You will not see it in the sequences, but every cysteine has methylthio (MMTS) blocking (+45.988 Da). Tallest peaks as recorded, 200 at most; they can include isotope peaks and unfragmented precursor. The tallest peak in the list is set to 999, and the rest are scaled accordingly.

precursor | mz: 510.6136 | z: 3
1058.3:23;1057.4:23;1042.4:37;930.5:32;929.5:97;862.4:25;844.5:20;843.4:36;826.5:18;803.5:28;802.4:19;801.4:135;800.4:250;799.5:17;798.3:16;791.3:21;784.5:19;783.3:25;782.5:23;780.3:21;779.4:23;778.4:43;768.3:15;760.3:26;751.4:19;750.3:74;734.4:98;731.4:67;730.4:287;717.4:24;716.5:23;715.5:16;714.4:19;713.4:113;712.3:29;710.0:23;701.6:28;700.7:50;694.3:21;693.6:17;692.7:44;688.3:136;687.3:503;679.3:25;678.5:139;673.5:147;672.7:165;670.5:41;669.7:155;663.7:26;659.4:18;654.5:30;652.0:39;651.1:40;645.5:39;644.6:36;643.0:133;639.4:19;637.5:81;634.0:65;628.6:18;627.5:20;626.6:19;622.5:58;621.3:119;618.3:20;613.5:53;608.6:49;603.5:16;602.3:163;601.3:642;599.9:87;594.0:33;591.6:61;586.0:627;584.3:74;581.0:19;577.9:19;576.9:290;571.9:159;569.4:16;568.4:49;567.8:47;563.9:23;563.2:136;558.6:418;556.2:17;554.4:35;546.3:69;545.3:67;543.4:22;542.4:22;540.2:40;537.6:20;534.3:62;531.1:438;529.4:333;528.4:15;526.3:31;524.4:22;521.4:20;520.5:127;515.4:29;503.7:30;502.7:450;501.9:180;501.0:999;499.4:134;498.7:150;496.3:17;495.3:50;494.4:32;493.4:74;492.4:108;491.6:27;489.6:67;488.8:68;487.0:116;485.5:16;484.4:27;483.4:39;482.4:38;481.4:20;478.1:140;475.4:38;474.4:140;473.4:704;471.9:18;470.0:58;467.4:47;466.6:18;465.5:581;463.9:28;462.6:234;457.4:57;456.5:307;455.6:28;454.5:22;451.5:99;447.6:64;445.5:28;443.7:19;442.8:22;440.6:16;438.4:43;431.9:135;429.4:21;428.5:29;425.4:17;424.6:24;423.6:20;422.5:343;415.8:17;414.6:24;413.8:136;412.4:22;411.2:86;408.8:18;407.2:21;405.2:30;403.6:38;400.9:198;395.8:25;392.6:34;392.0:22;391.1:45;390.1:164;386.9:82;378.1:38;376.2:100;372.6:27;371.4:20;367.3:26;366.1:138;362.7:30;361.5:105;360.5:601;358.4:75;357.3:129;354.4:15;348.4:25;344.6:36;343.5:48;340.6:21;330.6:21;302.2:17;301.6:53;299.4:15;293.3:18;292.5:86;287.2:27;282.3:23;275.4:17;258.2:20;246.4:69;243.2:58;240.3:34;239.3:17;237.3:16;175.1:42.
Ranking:
- DFIPVDLEALKNR: 99%
Modifications: none; Monoisotopic mass: 1528.8249 Da; Error: -3.9 ppm; Share of listed intensity explained: 38%; Species: Bemisia tabaci; Measured neutral mass: 1528.819 Da
Identified fragments: [(175.1, "y_1"), (376.2, "b_3"), (400.9, "b_7(2+)"), (422.5, "y_7(2+)"), (456.5, "b_8-H2O(2+)"), (465.5, "b_8(2+)"), (473.4, "b_4"), (474.4, "b_4 isotope"), (501.0, "b_9(2+)"), (520.5, "y_9-H2O(2+)"), (529.4, "y_9(2+)"), (601.3, "y_5"), (602.3, "y_5 isotope"), (621.3, "b_11(2+)"), (678.5, "b_12(2+)"), (687.3, "b_6"), (688.3, "b_6 isotope"), (713.4, "y_6-NH3"), (714.4, "y_6-NH3 isotope"), (730.4, "y_6"), (731.4, "y_6 isotope"), (800.4, "b_7"), (801.4, "b_7 isotope"), (843.4, "y_7"), (844.5, "y_7 isotope"), (929.5, "b_8"), (930.5, "b_8 isotope")]

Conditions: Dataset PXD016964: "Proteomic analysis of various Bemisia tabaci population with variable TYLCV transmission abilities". The sample originates from Bemisia tabaci. Conditions of this sample: material: whole adult insects; medium: cotton seedlings. Proteins were proteolysed with trypsin. Spectra from LTQ Orbitrap Velos. MS2 resolution: low (0.5 m/z tolerance).